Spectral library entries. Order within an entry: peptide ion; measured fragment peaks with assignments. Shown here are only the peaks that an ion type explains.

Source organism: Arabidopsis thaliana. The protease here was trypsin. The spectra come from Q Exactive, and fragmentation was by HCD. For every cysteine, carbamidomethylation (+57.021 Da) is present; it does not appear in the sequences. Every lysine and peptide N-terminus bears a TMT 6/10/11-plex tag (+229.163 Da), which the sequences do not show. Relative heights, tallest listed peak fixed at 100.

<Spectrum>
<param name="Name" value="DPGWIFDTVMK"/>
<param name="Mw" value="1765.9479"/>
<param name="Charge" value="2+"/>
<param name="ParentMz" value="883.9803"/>
<x>159.092 230.169 345.197 376.274 507.310 685.358 707.436 798.435 822.443 969.543 1082.626 1268.709 1422.768</x>
<intensity>12 100 57 46 18 12 27 21 17 12 15 33 24</intensity>
<ion>"imm(W)" "cleaved tag" "b1" "y1" "y2" "b4" "y4" "b5" "y5" "y6" "y7" "y8" "y10"</ion>
</Spectrum>
How sure: 99%

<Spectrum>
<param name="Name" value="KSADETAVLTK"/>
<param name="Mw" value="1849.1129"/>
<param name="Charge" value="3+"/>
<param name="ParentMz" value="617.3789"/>
<x>230.170 359.252 373.248 376.275 430.765 477.323 495.286 536.803 545.811 572.320 581.328 590.407 611.379 630.862 687.407 687.902 689.474 760.512 861.556 990.599 1090.610 1161.640</x>
<intensity>50 5 7 28 70 60 33 10 59 9 100 70 19 54 9 14 33 19 15 22 5 12</intensity>
<ion>"cleaved tag" "y1-NH3" "b3^2" "y1" "b4^2" "y2" "b5^2" "b6-H2O^2" "b6^2" "b7-H2O^2" "b7^2" "y3" "precursor-H2O^3" "b8^2" "b9^2" "b9^2 13C" "y4" "y5" "y6" "y7" "b6" "b7"</ion>
</Spectrum>
How sure: 99%